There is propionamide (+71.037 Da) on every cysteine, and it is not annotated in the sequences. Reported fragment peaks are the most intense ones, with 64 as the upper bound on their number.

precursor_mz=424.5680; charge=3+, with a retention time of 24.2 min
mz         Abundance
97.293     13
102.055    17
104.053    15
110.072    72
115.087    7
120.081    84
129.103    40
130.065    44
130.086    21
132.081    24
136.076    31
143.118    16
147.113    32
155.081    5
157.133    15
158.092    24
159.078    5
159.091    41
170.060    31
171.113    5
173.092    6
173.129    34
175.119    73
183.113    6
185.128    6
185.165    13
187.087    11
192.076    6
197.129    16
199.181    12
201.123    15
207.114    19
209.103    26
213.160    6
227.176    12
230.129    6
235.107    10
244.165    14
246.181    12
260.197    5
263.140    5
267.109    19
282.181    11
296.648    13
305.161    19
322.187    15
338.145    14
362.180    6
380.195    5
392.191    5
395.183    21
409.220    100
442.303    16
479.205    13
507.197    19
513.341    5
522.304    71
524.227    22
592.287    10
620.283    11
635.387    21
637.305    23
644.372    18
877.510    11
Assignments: y1 at 175.119 | y2 at 322.187 | y3 at 409.220 | y4 at 522.304 | y5 at 635.387 | y7 at 877.510 | b3 at 395.183 | b4 at 524.227 | b5 at 637.305 | y1-NH3 at 158.092 | y2-NH3 at 305.161 | y3-NH3 at 392.191 | a2 at 230.129 | int(LS-CO) at 173.129 | int(LS-H2O) at 183.113 | int(LL-CO) at 199.181 | int(LS) at 201.123 | int(SF-CO) at 207.114 | int(AH) at 209.103 | int(LL) at 227.176 | int(SF) at 235.107 | int(HE) at 267.109 | int(AHE) at 338.145 | int(HEL-H2O) at 362.180 | int(HEL) at 380.195 | imm. E at 102.055 | imm. H at 110.072 | imm. F at 120.081 | imm. W at 159.091
Suggested sequence: WAHELLLSFR
P(correct): 99%
Alternative assignments: none found
Modifications: none; Calculated mass: 1270.6822 Da; Precursor error: -0.1 ppm; Matched intensity: 61%; Cleavages seen: 7 of 9; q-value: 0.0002; Organism: Homo sapiens; Residues the ladder does not order: W1-H3

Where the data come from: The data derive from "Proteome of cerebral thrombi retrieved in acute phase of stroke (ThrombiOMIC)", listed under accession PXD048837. The sample was taken from Homo sapiens. The sample: material: cerebral thrombus; clinical group: acute ischemic stroke with large vessel occlusion; treatment: mechanical thrombectomy; extract: gel portion 130-40 kDa, in-gel tryptic digest. For digestion, trypsin was used. MS instrument: Q Exactive | fragmentation: HCD.